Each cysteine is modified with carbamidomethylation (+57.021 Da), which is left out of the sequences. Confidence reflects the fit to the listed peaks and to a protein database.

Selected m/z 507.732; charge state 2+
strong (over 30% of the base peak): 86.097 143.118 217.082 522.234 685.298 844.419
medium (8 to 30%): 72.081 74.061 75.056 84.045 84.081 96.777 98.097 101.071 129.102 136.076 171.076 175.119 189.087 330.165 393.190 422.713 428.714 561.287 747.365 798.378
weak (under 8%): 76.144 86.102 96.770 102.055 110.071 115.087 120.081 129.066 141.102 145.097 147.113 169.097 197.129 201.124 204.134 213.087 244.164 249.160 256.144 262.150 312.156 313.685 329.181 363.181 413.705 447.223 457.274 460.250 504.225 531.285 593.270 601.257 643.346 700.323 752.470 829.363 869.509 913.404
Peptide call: TDLYEMSR [99%]
Modified residues: none
Calculated mass: 1013.4488 Da
Explained intensity: 47%
Cleavages seen: 7 of 7
Measured neutral mass: 1013.449 Da
Residues the ladder does not order: none
Ions assigned: 175.119 (y(1)), 262.150 (y(2)), 393.190 (y(3)), 522.234 (y(4)), 685.298 (y(5)), 798.378 (y(6)), 913.404 (y(7)), 217.082 (b(2)), 330.165 (b(3)), 504.225 (y(4)-H2O), 312.156 (b(3)-H2O), 74.061 (a(1)), 189.087 (a(2)), 84.045 (imm E-H2O), 86.097 (imm L/I), 102.055 (imm E), 136.076 (imm Y)

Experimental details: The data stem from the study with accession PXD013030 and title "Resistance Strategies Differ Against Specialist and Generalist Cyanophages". Experimental condition: organism: Synechococcus; treatment: cyanophage infection. Protein digestion was performed with trypsin. The measurements used Q Exactive as the mass spectrometer and HCD for fragmentation.